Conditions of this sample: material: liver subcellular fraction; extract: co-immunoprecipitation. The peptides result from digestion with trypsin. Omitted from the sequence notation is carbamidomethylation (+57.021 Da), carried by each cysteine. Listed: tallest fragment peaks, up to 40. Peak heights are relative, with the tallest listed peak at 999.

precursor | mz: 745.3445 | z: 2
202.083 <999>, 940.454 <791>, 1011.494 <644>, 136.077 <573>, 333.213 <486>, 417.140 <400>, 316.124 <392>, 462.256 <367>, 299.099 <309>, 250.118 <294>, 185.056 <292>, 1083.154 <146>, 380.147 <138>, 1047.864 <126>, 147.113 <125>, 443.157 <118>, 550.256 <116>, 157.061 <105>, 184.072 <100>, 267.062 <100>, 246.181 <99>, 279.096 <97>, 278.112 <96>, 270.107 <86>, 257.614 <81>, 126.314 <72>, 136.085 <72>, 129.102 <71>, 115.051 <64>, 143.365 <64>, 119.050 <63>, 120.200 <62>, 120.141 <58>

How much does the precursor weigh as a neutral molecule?
In daltons, 1488.674, from (m/z − 1.00728) × 2.

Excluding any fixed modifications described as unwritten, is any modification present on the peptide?
No, nothing to report.

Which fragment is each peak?
129.102 (y1-18), 136.077 (immonium Y), 147.113 (y1), 184.072 (b2-18), 185.056 (b2-17), 202.083 (b2), 246.181 (y2), 250.118 (NY-28 internal), 278.112 (NY internal), 279.096 (DY internal), 299.099 (b3-17), 316.124 (b3), 333.213 (y3), 380.147 (TDY internal), 462.256 (y4), 940.454 (y8), 1011.494 (y9)

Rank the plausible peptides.
SNNYATDYVESVK
Reliability: 99%
Competing matches: none

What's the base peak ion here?
That peak, m/z 202.083, is b2: the first 2 residues (SN), charge 1+.

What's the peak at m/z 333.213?
The ion at m/z 333.213 is y3, corresponding to the last 3 residues (SVK), charge 1+.

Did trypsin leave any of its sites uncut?
No.